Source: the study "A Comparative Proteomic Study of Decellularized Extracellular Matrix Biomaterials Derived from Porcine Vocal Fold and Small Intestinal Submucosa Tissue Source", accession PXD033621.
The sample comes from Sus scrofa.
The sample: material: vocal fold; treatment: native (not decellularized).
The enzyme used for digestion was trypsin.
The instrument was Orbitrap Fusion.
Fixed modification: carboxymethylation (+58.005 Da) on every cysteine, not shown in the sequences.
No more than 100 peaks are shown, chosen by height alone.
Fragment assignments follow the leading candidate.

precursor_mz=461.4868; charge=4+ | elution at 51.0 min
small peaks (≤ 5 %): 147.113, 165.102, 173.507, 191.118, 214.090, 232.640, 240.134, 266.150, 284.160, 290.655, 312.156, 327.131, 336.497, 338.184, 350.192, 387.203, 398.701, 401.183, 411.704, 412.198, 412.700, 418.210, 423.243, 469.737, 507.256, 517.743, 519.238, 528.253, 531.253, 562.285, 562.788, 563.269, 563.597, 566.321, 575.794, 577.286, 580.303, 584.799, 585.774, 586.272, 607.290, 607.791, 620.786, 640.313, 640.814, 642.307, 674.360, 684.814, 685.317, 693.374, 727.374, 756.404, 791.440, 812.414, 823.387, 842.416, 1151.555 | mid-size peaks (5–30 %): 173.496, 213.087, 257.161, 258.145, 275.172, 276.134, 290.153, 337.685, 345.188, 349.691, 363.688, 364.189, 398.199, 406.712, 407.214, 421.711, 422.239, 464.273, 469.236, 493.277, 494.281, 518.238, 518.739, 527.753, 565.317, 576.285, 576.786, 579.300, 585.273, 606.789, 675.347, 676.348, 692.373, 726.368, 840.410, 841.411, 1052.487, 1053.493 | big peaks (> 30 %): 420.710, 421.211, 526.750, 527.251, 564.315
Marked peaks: 147.113 y1 +K, 275.172 y2 +Q, 422.239 y3 +F, 493.277 y4 +A, 564.315 y5 +A, 692.373 y6 +Q, 791.440 y7 +V, 464.273 b4, 232.640 b4(2+), 579.300 b5 +D, 290.153 b5(2+), 726.368 b6 +F, 363.688 b6(2+), 840.410 b7 +N, 420.710 b7(2+), 469.236 b8(2+) +P, 1052.487 b9 +D, 526.750 b9(2+), 1151.555 b10 +V, 576.285 b10(2+), 640.313 b11(2+) +Q, 257.161 y2-H2O, 258.145 y2-NH3, 675.347 y6-NH3, 823.387 b7-NH3, 411.704 b7-H2O(2+), 412.198 b7-NH3(2+), 517.743 b9-H2O(2+), 518.238 b9-NH3(2+), 812.414 a7, 213.087 int. PD, 276.134 int. FQ, 312.156 int. PDV, 327.131 int. NPD, 418.210 int. QAAF, 214.090 int. PD+i, 290.655 b5(2+)+i, 364.189 b6(2+)+i, 412.700 b7-NH3(2+)+i, 421.211 b7(2+)+i, 421.711 b7(2+)+2i, 423.243 y3+i, 469.737 b8(2+)+i, 494.281 y4+i, 518.739 b9-NH3(2+)+i, 519.238 b9-NH3(2+)+2i, 527.251 b9(2+)+i, 527.753 b9(2+)+2i, 528.253 b9(2+)+3i, 565.317 y5+i, 566.321 y5+2i, 576.786 b10(2+)+i, 577.286 b10(2+)+2i, 580.303 b5+i, 640.814 b11(2+)+i, 676.348 y6-NH3+i, 693.374 y6+i, 727.374 b6+i, 841.411 b7+i, 842.416 b7+2i, 1053.493 b9+i
Candidate: RLGHDFNPDVQAAFQK
P(correct): 99%
Alternatives: -
Chemical formula: C82H123N25O24; Theoretical neutral mass: 1841.9173 Da; Precursor mass error: +0.4 ppm; Explained intensity: 82%; Measured neutral mass: 1841.918 Da; Stretches of unproven order: R1-H4